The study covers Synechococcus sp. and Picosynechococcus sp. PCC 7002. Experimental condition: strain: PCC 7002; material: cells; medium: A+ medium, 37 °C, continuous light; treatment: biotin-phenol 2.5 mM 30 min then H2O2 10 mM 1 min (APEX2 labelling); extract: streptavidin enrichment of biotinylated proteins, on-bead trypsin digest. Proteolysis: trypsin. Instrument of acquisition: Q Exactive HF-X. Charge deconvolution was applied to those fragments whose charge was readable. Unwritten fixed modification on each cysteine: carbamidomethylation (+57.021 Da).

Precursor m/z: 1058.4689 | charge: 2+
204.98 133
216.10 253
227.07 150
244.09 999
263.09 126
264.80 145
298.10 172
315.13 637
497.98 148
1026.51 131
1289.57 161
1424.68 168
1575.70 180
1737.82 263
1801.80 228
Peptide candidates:
- NEAPETSVM(+15.99)DLESLHIADE - 90%
Calculated mass: 2114.9314 Da; Matched intensity: 81%; Cleavages seen: 5 of 18; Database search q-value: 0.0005; From protein: GTPase Obg (obg, B1XN32); Position in protein: 336-354; Neutral mass: 2114.923 Da; Residues whose order the peaks leave open: N1-E2, P4-E5, T6-D10, L11-A17, D18-E19
Assigned peaks: a2 216.10, b2-NH3 227.07, b2 244.09, y2 263.09, b3-NH3 298.10, b3 315.13, y9 1026.51, y14 1575.70, y16-CH4SO 1737.82, y16 1801.80